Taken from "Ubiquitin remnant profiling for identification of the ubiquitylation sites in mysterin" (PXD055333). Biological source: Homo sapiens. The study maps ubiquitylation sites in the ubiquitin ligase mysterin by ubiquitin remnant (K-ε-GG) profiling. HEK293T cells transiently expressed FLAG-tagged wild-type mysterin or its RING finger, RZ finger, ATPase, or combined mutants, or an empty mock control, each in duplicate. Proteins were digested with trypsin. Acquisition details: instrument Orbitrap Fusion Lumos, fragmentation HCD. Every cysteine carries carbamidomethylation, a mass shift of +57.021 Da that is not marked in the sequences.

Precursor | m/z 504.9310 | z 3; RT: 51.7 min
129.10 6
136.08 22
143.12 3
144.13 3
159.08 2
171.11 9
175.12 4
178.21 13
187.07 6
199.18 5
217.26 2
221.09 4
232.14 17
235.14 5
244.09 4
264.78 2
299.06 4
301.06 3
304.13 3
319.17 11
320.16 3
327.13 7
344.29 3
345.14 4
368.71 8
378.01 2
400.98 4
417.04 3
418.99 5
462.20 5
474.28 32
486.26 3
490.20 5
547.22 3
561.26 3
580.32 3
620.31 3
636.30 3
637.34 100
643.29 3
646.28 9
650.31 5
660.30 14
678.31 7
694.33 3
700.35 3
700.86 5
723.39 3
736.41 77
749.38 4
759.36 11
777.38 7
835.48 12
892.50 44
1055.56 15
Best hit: IGEGTYGVVYK(+114.04)GR
Probability correct: 99%
Chemical formula: C67H105N19O21 | Monoisotopic mass: 1511.7732 Da | Backbone bonds with an ion: 10 of 12 | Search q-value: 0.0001 | Protein: Cyclin-dependent kinase 1 (CDK1, P06493) | Organism: Homo sapiens | Order not fixed by the main ion series: E3-T5
Marked peaks:
- 637.34: y4
- 736.41: y5
- 892.50: y7
- 474.28: y3
- 136.08: Imm-Y
- 232.14: y2
- 1055.56: y8
- 660.30: b7-H2O
- 835.48: y6
- 319.17: y4++
- 759.36: b8-H2O
- 171.11: b2
- 368.71: y5++
- 678.31: b7
- 777.38: b8
- 187.07: int GE
- 650.31: a7
- 345.14: int GEGT
- 175.12: y1
- 221.09: int YG
- 244.09: int GEG
- 749.38: a8
- 143.12: a2
- 700.35: y12++
- 320.16: int YGV
- 620.31: y4-NH3
- 159.08: int GT